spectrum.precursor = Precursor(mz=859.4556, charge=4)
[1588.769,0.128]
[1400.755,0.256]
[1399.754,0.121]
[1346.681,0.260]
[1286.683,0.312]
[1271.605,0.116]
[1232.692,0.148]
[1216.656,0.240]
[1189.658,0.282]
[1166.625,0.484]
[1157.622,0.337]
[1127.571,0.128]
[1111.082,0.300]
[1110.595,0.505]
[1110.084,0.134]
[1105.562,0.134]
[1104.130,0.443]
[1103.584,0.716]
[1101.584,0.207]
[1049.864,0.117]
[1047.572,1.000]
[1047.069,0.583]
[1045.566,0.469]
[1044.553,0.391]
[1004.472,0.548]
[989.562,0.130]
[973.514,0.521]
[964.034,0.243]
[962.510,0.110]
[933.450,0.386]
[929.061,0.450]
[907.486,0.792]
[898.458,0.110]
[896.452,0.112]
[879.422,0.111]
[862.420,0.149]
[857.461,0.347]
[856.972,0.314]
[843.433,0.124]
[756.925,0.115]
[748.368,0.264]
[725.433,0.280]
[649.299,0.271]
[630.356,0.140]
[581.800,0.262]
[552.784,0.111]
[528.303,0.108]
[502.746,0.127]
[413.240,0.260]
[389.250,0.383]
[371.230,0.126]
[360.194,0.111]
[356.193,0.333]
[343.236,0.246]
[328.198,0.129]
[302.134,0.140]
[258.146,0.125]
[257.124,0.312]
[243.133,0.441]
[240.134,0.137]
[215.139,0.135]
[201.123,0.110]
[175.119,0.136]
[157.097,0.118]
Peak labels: y17^2 (907.49); b11 (1004.47); y9 (973.51); y21^2 (1166.63); y19^2 (1045.57); y10 (1044.55); b10 (933.45); y3 (389.25); y11 (1157.62); b5 (356.19); y16^2 (856.97); int(NAA) (257.12); y12 (1286.68); int(PVYM[Oxidation]AA) (649.30); int(AVLE) (413.24); y18^2 (964.03); b13 (1216.66); y20-NH3^2 (1101.58); b9 (862.42); int(TAE) (302.13); y20^2 (1110.08); a5 (328.20); y13 (1399.75); b2 (157.10); y14^2 (756.93); int(PVY) (360.19)
Putative peptide: VGAGAPVYM[Oxidation]AAVLEYLTAEILELAGNAARDNKK
Chance of being right: 99%
Modifications: oxidation on M9; Formula: C152H248N40O48S; Calculated mass: 3433.7915 Da; Precursor error: +0.5 ppm; Matched intensity: 46%; Cleavages seen: 18 of 32; Observed mass: 3433.793 Da; Order taken from the database: V1-G2, A3-A5, P6-M9, A18-E19, G25-D30, N31-K33

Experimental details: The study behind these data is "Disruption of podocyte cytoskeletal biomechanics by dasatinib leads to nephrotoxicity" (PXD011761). Sample source (organism): Mus musculus. Experimental condition: strain: conditionally immortalized mouse podocyte line; material: differentiated podocytes (cultured cells); treatment: dasatinib; dose: 2 µM; time: 1 h treatment; extract: phosphotyrosine immunoprecipitation, in-gel trypsin digest. The protease here was trypsin. Recorded on Q Exactive.